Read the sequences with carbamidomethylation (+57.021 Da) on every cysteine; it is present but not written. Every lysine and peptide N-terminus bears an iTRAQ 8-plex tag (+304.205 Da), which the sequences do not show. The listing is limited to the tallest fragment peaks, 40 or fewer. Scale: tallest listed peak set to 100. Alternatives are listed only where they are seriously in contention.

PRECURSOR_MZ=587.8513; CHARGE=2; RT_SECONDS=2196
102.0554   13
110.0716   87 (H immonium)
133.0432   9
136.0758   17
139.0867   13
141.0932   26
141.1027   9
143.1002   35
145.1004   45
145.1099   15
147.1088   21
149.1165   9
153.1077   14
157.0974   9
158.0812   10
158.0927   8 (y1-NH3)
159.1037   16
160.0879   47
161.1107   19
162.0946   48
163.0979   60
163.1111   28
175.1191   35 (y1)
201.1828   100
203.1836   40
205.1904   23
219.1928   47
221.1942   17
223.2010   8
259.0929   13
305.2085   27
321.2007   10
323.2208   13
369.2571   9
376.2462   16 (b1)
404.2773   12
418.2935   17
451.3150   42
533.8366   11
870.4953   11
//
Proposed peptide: AIHNIFR (85%)
PTMs: only the fixed ones; Chemical formula: C47[13C]7H87N16[15N]O12; Precursor mass error: -3.8 ppm; Share of listed intensity explained: 14%; Precursor neutral mass: 1173.688 Da

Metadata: Species of origin: Homo sapiens. The study looks for proteins that differ in uterosacral ligament connective tissue between women with pelvic organ prolapse and control women. Tissue from four prolapse patients and four controls was labelled with iTRAQ, and the labelled samples were pooled and analysed together; candidates were checked by western blot. Recorded for this sample: material: uterosacral ligament connective tissue. For digestion, trypsin was used. Measurements were performed with Q Exactive as the instrument.